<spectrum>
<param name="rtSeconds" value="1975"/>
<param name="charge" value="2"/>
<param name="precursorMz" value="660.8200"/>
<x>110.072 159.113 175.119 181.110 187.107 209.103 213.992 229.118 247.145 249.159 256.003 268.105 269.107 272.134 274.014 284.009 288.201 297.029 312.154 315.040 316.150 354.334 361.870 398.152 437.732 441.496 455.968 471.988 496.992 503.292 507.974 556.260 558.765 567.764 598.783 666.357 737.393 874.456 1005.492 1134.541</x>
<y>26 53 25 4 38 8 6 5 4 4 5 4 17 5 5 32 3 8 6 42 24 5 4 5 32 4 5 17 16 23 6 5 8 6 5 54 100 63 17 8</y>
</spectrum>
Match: SVEMHAYTVQR [0.99]
Mods: none; Monoisotopic mass: 1319.6292 Da; Precursor mass error: -2.9 ppm; Intensity explained: 72%; Organism: Homo sapiens; Stretches of unproven order: S1-V2, T8-Q10
Peak labels: 737.393 (y6) | 874.456 (y7) | 666.357 (y5) | 159.113 (a2) | 187.107 (b2) | 437.732 (y7^2) | 110.072 (immonium H) | 175.119 (y1) | 316.150 (b3) | 503.292 (y4) | 269.107 (internal MH) | 1005.492 (y8) | 1134.541 (y9) | 209.103 (internal HA) | 558.765 (y9-H2O^2) | 398.152 (internal EMH) | 229.118 (internal VE) | 181.110 (internal HA-CO)

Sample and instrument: Sample source (organism): Homo sapiens. Precursor fragmentation: HCD.